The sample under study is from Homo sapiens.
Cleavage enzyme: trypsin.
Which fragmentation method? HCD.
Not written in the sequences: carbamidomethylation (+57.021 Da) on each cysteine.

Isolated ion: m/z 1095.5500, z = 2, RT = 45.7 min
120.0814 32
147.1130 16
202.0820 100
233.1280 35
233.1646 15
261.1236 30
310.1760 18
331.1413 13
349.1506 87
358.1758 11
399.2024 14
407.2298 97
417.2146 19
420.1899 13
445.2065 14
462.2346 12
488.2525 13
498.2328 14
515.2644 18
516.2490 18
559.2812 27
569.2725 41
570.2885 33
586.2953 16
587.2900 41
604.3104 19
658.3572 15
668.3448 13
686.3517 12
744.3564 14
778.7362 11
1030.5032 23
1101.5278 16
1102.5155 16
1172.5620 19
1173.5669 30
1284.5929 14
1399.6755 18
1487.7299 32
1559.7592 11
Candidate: SNFIAAVSVQAAGTQSSYPYK selected as M+1 - 90%
Modifications: none
Formula: C98H149N25O32
Calculated monoisotopic mass: 2188.0800 Da
Protein: Ribokinase (RBKS, Q9H477)
Taxon: Homo sapiens
Observed mass: 2189.085 Da (M+1 peak)
Order not shown by the fragments: S1-N2, V7-S8, V9-Q10, A12-Q15
Assignments: 120.0814 (immonium F), 147.1130 (y(1)), 202.0820 (b(2)), 233.1280 (int YP-CO), 261.1236 (int YP), 310.1760 (y(2)), 331.1413 (b(3)-H2O), 349.1506 (b(3)), 407.2298 (y(3)), 445.2065 (b(4)-NH3), 462.2346 (b(4)), 515.2644 (b(5)-H2O), 516.2490 (b(5)-NH3), 570.2885 (y(4)), 586.2953 (b(6)-H2O), 587.2900 (b(6)-NH3), 604.3104 (b(6)), 686.3517 (b(7)-NH3), 744.3564 (y(6)), 1101.5278 (y(10)), 1172.5620 (y(11)), 1173.5669 (y(11)+i), 1399.6755 (y(13))